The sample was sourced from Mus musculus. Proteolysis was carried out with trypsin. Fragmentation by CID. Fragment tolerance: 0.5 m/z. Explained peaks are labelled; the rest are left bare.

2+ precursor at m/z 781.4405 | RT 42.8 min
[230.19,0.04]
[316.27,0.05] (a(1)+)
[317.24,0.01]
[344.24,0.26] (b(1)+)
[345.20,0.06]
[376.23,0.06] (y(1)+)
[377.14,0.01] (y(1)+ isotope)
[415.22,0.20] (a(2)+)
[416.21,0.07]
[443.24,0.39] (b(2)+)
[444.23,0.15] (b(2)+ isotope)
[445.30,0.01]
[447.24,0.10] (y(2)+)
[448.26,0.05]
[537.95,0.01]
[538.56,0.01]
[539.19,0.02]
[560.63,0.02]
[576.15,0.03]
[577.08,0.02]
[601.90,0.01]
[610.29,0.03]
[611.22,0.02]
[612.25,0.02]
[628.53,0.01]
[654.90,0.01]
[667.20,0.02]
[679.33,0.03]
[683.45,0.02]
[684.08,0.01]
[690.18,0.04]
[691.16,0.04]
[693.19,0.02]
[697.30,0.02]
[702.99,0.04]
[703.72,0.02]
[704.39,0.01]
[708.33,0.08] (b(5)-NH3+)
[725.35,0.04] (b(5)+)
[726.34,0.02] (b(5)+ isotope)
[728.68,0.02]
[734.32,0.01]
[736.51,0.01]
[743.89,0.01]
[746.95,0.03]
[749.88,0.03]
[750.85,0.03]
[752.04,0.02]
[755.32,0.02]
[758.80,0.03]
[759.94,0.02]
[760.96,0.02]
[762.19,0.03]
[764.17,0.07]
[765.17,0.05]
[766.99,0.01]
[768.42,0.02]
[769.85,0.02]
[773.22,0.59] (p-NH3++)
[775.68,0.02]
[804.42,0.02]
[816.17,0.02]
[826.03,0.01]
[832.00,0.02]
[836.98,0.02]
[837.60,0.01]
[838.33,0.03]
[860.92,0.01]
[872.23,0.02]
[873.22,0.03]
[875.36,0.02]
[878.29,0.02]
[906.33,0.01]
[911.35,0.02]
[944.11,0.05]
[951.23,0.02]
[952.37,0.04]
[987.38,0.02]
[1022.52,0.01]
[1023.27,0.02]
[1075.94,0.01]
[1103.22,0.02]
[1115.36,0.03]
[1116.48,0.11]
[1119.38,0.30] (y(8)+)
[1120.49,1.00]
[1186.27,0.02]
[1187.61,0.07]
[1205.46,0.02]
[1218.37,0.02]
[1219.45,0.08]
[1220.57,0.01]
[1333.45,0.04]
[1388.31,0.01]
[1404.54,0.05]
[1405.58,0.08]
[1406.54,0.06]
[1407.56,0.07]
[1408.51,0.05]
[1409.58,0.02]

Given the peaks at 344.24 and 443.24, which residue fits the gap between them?
It works out to 99.00, which fits valine (V) (residue mass 99.07).

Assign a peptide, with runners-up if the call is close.
* (+229.16)-NVPANFNEAK(+229.16) (99%)

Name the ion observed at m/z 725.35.
The peak at m/z 725.35 comes from b(5)+, that is, the first 5 residues (NVPAN), charge 1+.

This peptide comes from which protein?
Metabotropic glutamate receptor 5 (Grm5, Q3UVX5), residues 762 to 771 (shared; other genes: 1).